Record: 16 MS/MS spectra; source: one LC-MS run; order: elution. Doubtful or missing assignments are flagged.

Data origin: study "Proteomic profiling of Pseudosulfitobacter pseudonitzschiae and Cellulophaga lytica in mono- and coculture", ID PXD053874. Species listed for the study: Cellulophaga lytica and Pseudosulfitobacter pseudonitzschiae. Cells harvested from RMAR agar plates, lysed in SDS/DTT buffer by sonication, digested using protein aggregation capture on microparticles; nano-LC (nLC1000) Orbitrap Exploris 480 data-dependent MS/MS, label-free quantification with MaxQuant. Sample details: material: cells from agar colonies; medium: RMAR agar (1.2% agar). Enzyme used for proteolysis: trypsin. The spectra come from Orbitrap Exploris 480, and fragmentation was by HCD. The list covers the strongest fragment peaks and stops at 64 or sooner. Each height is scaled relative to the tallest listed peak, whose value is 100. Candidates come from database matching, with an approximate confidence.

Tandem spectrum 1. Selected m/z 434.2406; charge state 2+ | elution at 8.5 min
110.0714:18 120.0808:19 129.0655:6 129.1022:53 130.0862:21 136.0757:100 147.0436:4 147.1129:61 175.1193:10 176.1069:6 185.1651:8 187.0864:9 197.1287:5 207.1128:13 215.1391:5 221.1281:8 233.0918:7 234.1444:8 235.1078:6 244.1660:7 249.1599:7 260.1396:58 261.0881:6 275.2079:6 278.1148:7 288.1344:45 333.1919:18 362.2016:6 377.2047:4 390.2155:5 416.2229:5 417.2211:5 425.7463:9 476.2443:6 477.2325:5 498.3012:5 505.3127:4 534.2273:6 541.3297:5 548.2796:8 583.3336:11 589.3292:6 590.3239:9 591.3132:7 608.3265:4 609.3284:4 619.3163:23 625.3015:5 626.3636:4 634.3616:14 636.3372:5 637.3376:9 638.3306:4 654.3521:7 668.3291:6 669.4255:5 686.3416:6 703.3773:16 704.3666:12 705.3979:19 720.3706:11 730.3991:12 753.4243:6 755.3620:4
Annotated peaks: nothing assigned
Match: unidentified
Precursor neutral mass: 866.467 Da

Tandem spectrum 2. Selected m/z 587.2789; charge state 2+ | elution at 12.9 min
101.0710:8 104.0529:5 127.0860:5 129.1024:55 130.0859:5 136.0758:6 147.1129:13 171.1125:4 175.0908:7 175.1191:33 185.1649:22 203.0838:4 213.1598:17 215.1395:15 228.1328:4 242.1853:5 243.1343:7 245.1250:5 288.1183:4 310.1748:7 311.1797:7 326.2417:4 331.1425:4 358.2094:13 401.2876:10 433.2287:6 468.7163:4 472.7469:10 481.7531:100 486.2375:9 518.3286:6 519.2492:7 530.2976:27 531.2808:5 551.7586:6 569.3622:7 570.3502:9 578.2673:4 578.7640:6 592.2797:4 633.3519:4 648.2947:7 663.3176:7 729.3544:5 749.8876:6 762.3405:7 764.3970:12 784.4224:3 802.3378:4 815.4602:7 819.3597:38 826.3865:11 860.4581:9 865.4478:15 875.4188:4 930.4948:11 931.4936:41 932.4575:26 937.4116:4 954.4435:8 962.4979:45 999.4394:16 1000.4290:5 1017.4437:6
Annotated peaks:
Q immonium: 101.07
M immonium: 104.05
Y immonium: 136.08
a2: 175.09
y1: 175.12
b2: 203.08
b3: 331.14
y7(2+): 486.24
y8(2+): 551.76
precursor-H2O(2+): 578.27
precursor-NH3(2+): 578.76
y4-NH3: 592.28
y5-NH3: 663.32
y6-NH3: 826.39
y7-NH3: 954.44
b8: 999.44
Match: AMQYAYRDR
Assignment confidence: low
Precursor neutral mass: 1172.543 Da
Likely interfering peptide: IVPTMDKGVSK, charge 2, m/z 587.83; its peaks: y1 147.11, b2 213.16, y5 518.33, y6 633.35, y7 764.40, y8 865.45, y9 962.50

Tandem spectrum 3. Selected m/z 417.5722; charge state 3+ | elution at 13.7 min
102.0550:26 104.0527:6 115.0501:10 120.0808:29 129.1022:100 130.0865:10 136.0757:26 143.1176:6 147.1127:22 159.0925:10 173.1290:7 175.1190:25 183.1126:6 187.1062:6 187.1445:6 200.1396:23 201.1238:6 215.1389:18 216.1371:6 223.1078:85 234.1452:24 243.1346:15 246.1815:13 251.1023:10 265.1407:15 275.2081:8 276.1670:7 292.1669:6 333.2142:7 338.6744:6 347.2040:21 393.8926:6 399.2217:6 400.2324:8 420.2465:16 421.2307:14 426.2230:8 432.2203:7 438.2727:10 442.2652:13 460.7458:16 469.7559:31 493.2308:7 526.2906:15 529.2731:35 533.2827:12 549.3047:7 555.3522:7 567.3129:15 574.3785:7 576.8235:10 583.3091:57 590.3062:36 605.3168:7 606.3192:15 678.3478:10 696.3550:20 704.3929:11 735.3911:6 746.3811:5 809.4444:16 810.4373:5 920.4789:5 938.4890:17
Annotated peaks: nothing assigned
Match: no reliable match
Precursor neutral mass: 1249.695 Da

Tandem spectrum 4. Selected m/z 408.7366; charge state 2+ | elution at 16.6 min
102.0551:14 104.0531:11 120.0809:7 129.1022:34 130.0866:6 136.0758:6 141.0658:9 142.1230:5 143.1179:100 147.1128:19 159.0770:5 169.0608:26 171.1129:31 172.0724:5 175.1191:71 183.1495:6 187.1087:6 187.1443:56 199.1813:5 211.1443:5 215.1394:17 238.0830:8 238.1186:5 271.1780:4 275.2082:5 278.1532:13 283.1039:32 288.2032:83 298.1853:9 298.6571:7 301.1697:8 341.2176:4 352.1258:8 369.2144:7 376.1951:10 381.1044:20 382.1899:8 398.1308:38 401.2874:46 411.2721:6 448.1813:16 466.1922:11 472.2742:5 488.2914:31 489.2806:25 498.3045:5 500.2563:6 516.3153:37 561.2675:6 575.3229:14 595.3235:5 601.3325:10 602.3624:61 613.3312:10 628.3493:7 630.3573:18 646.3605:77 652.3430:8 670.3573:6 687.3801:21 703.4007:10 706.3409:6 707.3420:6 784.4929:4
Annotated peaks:
M immonium: 104.05
y1-H2O: 129.10
y1-NH3: 130.09
a2: 143.12
y1: 147.11
b2: 171.11
y2: 278.15
internal ASPI: 369.21
y4: 488.29
y5: 575.32
y6-H2O: 628.35
y6: 646.36
b7-H2O: 652.34
b7: 670.36
Match: AVASPIMK
Assignment confidence: high
Elemental formula: C36H65N9O10S
Source protein: Glyceraldehyde-3-phosphate dehydrogenase (NADP(+)) (Celly_2751, F0RAZ1)
Precursor neutral mass: 815.459 Da
Likely interfering peptide: EGNDLLR, charge 2, m/z 408.71; its peaks: y1 175.12, y2 288.20, y3 401.29, y4 516.32, y5 630.36, y6 687.38

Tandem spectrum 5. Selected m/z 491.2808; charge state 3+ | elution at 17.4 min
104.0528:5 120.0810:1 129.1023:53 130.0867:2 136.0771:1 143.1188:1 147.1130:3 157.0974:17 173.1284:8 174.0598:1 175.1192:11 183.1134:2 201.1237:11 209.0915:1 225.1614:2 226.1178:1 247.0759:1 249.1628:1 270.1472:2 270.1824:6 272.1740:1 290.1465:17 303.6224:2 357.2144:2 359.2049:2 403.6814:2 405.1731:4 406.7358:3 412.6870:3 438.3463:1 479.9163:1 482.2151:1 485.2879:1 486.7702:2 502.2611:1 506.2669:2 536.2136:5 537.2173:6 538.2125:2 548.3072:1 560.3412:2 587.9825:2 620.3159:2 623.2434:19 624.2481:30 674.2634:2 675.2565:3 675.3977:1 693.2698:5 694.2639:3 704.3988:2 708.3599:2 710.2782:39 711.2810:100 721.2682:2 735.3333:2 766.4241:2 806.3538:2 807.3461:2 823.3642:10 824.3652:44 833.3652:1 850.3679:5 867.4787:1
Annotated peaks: nothing assigned
Match: no reliable match
Precursor neutral mass: 1470.821 Da
Some peaks fit a peptide that may have been co-isolated: GVISSMDDR, charge 2, m/z 490.23; its peaks: b2 157.10, y1 175.12, b3 270.18, y2 290.15, b4 357.21, y3 405.17, y4 536.21, y5 623.24, y6 710.28, y7 823.36

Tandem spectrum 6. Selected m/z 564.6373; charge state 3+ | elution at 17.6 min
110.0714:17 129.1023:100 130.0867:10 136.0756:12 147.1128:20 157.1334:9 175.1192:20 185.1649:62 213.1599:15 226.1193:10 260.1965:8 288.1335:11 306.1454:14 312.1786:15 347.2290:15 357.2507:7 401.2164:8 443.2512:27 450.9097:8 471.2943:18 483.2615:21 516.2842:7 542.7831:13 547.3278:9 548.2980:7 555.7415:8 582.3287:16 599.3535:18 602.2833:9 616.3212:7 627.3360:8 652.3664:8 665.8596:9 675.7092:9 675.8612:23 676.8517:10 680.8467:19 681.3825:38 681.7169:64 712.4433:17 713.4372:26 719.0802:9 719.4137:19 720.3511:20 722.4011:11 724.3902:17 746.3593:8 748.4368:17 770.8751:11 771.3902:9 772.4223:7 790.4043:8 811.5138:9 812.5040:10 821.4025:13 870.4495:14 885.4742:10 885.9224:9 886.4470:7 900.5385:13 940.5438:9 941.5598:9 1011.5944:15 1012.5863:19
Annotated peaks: nothing assigned
Match: not identified
Precursor neutral mass: 1690.890 Da

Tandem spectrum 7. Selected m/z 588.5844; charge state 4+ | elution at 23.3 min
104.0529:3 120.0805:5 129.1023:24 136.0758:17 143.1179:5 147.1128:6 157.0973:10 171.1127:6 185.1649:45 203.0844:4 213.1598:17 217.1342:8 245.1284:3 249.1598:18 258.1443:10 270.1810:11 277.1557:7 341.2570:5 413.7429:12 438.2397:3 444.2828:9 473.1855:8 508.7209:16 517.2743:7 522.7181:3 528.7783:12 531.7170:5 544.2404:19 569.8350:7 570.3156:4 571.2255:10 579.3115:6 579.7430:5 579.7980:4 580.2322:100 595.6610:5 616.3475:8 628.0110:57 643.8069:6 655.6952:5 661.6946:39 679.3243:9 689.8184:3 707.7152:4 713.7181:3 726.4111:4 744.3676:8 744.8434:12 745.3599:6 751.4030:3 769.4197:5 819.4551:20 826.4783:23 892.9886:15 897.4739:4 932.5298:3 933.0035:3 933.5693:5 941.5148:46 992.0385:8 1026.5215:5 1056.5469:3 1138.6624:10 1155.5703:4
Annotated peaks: nothing assigned
Match: unidentified
Precursor neutral mass: 2350.308 Da

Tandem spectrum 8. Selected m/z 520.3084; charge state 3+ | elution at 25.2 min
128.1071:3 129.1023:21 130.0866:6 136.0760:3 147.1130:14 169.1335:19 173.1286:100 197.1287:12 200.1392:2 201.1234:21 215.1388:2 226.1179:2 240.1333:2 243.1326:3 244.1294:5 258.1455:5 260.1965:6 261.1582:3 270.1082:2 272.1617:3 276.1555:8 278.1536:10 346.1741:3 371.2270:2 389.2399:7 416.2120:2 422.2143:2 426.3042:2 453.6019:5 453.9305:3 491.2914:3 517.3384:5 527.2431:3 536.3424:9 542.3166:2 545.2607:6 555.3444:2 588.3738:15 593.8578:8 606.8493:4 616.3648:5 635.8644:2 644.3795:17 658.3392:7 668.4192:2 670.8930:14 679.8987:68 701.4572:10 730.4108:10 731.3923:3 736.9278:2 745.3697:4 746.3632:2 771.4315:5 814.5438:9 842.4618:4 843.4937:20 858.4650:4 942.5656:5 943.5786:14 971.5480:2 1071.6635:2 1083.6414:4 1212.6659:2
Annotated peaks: nothing assigned
Match: not identified
Precursor neutral mass: 1557.903 Da

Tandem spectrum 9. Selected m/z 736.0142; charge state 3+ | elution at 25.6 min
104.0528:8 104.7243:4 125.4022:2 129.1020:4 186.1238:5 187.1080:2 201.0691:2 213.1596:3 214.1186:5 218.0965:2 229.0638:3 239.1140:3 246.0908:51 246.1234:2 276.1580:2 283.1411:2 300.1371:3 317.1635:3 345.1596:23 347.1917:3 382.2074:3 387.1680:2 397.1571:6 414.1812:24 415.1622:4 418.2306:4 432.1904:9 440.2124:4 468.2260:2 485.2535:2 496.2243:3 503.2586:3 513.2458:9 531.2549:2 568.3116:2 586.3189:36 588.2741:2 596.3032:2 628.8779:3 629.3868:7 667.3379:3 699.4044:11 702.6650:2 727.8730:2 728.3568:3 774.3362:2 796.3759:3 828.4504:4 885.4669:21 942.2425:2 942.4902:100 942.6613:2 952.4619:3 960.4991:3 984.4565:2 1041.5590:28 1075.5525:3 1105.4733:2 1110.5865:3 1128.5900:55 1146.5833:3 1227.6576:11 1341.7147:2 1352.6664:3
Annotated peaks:
M immonium: 104.05
b2: 239.11
y17(2+): 984.46
Match: THESSAIFTKDGNTMYFTR
Assignment confidence: very low
Precursor neutral mass: 2205.021 Da

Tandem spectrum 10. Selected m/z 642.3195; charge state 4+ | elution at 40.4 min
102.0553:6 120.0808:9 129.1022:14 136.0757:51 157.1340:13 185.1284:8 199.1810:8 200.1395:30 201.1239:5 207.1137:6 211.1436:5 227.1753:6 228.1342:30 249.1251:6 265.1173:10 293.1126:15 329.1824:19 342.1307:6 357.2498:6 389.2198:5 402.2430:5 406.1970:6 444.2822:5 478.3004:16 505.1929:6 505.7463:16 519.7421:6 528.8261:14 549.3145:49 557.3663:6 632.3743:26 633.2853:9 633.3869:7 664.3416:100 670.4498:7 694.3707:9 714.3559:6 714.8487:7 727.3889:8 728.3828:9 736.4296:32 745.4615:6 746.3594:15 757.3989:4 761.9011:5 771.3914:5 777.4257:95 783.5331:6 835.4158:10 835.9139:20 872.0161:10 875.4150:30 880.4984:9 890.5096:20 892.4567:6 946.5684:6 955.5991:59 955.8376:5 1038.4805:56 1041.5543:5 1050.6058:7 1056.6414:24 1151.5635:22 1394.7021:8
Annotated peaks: nothing assigned
Match: no reliable match
Precursor neutral mass: 2565.249 Da
Some peaks fit a peptide that may have been co-isolated: KVNTYLPNHDTSGLEILILSPLK, charge 4, m/z 642.11; its peaks: y3 357.25, y4 444.28, y5 557.37, y6 670.45, y7 783.53

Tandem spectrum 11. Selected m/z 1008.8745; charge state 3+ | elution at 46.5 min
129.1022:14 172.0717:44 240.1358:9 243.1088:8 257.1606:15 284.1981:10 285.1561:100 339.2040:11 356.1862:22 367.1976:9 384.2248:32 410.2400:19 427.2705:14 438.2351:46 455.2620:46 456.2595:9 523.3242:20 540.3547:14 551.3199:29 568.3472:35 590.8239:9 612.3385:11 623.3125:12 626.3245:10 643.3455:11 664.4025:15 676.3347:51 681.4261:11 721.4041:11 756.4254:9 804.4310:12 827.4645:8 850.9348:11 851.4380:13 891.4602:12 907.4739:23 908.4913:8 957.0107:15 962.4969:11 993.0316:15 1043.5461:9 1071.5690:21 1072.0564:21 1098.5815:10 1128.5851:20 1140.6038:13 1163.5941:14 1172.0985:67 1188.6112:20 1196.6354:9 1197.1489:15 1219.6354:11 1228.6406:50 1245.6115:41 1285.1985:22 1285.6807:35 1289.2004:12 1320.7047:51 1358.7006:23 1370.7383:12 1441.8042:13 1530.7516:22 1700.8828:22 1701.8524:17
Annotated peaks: nothing assigned
Match: unassigned
Precursor neutral mass: 3023.602 Da

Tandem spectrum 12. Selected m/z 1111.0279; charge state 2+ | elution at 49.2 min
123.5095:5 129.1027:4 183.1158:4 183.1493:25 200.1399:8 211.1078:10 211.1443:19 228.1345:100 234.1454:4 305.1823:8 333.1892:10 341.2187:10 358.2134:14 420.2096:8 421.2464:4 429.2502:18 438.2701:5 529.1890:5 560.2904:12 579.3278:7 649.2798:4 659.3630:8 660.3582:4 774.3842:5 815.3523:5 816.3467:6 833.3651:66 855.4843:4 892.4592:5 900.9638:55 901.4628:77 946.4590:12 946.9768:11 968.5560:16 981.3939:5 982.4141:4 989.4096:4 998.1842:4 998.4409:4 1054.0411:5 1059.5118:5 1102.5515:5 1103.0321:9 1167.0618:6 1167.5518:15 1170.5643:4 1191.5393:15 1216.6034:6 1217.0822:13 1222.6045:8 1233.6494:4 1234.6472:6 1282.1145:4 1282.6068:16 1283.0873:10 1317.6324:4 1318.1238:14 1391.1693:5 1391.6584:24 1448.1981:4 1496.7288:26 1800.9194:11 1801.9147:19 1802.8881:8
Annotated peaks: nothing assigned
Match: unknown
Precursor neutral mass: 2220.041 Da
Some peaks fit a peptide that may have been co-isolated: LNIPIFAMVDTNSDPRPIDYIIPSNDDASK, charge 3, m/z 1111.22; its peaks: b2 228.13, y2 234.15, y3 305.18, b3 341.22, y4 420.21, b4 438.27, y6 649.28, y8 833.37, y16 1800.92

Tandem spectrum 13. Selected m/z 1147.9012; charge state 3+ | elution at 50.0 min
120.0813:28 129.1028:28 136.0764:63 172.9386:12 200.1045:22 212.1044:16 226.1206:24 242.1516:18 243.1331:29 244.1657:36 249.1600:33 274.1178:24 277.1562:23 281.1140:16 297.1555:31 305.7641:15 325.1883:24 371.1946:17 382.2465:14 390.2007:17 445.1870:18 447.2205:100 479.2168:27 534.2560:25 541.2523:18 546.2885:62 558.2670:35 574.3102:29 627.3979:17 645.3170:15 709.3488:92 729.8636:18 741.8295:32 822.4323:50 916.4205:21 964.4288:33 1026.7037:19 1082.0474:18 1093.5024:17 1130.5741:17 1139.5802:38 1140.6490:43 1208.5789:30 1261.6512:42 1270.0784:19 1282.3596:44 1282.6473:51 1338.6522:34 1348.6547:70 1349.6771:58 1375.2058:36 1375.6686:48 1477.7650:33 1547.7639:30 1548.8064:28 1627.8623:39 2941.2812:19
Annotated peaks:
F immonium: 120.08
y1-H2O: 129.10
Y immonium: 136.08
internal IGA: 242.15
b2: 274.12
internal PNI: 325.19
internal GAIE: 371.19
y4: 390.20
b4: 445.19
y5: 447.22
y6: 546.29
b5: 558.27
y7: 709.35
y14-H2O(2+): 729.86
y8: 822.43
b9: 964.43
y12: 1261.65
y13: 1348.65
y15: 1547.76
Match: SWGNISDGFFGGSIGAIEVAQSDPNIIYVGGGEK
Assignment confidence: high
Elemental formula: C154H229N39O51
Source protein: Glycosyl hydrolase BNR repeat-containing protein (Celly_1541, F0R9N3)
Precursor neutral mass: 3440.682 Da

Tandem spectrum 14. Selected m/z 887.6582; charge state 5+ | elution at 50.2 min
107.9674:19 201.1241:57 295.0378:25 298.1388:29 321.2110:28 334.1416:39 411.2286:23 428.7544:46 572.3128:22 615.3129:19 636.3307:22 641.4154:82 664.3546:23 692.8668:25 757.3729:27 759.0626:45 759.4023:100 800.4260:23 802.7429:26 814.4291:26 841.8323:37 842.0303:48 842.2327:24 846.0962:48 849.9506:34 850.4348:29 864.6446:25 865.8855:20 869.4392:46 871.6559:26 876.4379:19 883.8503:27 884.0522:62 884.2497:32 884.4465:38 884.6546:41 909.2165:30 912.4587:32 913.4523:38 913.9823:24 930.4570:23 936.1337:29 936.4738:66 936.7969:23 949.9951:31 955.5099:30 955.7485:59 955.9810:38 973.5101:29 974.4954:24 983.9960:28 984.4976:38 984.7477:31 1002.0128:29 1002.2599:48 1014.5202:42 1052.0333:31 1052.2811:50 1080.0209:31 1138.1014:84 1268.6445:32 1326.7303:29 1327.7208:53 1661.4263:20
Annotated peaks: nothing assigned
Match: none found
Precursor neutral mass: 4433.255 Da

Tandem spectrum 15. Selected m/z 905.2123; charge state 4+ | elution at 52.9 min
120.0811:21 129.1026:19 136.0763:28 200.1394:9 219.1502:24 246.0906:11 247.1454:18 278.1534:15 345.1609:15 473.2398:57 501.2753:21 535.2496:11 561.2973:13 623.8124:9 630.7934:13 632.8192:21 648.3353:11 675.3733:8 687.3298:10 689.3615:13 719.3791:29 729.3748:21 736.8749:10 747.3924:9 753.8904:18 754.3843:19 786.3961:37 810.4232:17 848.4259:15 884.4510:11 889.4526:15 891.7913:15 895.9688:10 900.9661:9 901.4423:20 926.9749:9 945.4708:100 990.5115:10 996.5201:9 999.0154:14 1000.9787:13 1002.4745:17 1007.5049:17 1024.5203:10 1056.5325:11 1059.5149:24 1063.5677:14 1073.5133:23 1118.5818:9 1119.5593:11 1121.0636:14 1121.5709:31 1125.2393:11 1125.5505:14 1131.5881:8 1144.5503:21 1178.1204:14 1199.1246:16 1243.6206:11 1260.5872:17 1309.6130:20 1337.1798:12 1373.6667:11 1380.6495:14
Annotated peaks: nothing assigned
Match: no peptide assigned
Precursor neutral mass: 3616.820 Da

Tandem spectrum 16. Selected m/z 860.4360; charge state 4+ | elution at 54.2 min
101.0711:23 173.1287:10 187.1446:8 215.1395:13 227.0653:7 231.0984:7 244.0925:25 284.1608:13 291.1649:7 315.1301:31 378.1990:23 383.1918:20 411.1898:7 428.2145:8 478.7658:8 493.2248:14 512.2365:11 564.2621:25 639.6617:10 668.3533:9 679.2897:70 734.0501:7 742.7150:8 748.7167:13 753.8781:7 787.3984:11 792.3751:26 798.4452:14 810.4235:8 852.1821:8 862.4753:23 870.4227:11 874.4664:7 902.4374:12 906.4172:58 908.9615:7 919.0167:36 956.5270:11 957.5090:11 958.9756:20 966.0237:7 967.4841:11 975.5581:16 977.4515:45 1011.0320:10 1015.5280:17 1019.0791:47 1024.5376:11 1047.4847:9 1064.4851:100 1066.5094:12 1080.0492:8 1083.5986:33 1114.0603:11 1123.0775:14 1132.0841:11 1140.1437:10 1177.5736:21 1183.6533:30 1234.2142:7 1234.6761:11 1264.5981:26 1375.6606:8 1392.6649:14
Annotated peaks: nothing assigned
Match: none found
Precursor neutral mass: 3437.715 Da